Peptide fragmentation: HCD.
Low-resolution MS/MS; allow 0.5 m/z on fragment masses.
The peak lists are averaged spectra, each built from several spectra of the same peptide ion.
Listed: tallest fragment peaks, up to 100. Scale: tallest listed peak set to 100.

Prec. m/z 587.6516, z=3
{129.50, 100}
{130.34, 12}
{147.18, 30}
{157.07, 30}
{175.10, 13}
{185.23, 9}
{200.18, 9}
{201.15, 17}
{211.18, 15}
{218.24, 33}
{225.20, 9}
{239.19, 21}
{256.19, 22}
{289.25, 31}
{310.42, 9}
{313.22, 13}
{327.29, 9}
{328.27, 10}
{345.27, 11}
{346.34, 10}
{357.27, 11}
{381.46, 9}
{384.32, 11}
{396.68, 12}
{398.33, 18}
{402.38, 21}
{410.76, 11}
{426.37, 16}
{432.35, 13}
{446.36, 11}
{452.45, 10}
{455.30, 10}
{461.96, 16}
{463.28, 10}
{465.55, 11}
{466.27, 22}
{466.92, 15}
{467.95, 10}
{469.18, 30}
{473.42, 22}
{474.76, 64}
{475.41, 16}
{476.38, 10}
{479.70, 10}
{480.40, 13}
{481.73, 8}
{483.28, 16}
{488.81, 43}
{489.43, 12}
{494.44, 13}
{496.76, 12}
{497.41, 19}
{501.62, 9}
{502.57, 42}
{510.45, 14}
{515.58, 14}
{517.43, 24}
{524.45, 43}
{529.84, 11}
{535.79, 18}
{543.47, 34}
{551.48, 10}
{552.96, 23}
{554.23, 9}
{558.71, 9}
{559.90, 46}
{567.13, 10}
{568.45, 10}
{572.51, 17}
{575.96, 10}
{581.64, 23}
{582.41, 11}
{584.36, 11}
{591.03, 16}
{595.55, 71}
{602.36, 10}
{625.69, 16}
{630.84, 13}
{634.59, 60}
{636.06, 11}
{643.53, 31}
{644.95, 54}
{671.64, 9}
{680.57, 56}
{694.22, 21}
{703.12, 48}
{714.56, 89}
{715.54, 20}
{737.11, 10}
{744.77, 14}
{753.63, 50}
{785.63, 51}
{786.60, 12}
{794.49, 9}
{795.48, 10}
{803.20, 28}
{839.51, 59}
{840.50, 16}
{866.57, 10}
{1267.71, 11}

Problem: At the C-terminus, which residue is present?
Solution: Lysine, symbol K.

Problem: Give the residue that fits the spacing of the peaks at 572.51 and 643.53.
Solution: Subtraction gives 71.02, which matches the residue mass of alanine (A) (71.04).

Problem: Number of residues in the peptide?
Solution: 19 residues.

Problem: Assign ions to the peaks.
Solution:
y1 +K	147.18
y2 +A	218.24
y3 +A	289.25
y4 +L	402.38
y5 +A	473.42
y6 +V	572.51
y7 +A	643.53
y8 +A	714.56
y9 +A	785.63
y10²⁺ +H	461.96
y13²⁺ +SGN	591.03
y14 +S	1267.71
y14²⁺	634.59
y15²⁺ +H	703.12
y15³⁺	469.18
y16²⁺ +T	753.63
y17²⁺ +V	803.20
b2 +GV	157.07
b3 +V	256.19
b4 +T	357.27
b5 +H	494.44
b9	839.51
b10²⁺ +H	488.81
b11²⁺ +A	524.45
b12²⁺ +A	559.90
b13²⁺ +A	595.55
b14²⁺ +V	644.95
b15²⁺ +A	680.57
b16²⁺ +L	737.11
y2-H2O	200.18
y4-H2O	384.32
b14-H2O²⁺	636.06
y8 M+1	715.54
y9 M+1	786.60
b9 M+1	840.50

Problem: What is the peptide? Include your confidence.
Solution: GVVTHSSGNHAAAVALAAK [firm, 99%]

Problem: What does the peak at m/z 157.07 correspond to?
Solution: That's b2 at m/z 157.07, in other words the first 2 residues (GV), charge 1+.

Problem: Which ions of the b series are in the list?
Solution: b2, b3, b4, b5, b9, b10, b11, b12, b13, b14, b15 and b16.

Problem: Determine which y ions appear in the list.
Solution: y1, y2, y3, y4, y5, y6, y7, y8, y9, y10, y13, y14, y15, y16 and y17.